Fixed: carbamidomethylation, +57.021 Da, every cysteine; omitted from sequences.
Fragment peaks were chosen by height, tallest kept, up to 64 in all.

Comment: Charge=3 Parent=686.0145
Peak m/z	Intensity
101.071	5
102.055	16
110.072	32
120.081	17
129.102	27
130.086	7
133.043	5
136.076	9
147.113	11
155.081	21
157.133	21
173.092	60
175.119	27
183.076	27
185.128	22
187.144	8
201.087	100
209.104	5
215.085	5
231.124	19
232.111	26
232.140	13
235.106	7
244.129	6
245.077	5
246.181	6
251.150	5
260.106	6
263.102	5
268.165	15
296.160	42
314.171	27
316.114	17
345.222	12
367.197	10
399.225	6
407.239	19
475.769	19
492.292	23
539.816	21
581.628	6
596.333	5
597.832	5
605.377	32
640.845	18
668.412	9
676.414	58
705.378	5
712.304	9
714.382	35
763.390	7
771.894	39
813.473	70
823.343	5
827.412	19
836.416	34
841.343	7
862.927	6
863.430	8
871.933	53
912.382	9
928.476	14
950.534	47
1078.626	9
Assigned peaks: 175.119 [y1] | 232.140 [y2] | 345.222 [y3] | 492.292 [y4] | 605.377 [y5] | 676.414 [y6] | 813.473 [y7] | 407.239 [y7^2] | 950.534 [y8] | 475.769 [y8^2] | 1078.626 [y9] | 539.816 [y9^2] | 640.845 [y11^2] | 714.382 [y12^2] | 771.894 [y13^2] | 836.416 [y14^2] | 871.933 [y15^2] | 581.628 [y15^3] | 928.476 [y16^2] | 201.087 [b2] | 314.171 [b3] | 705.378 [y12-H2O^2] | 827.412 [y14-H2O^2] | 862.927 [y15-H2O^2] | 183.076 [b2-H2O] | 296.160 [b3-H2O] | 367.197 [b4-H2O] | 102.055 [a1] | 173.092 [a2] | 157.133 [internal AL-CO] | 185.128 [internal AL] | 209.104 [internal HA] | 235.106 [internal FS] | 244.129 [internal DK] | 245.077 [internal ED] | 263.102 [internal DF] | 316.114 [internal AED] | 110.072 [H immonium] | 120.081 [F immonium] | 863.430 [y15-H2O^2 iso1]
Top candidate: EALAEDFSDKHHALFLGR
How sure: 0.99
Modifications: none | Explained intensity: 81% | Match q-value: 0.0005 | Specificity: one end was not made by the enzyme

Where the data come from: Proteolytic enzyme: trypsin. Mass spectrometer Q Exactive HF, fragmentation HCD.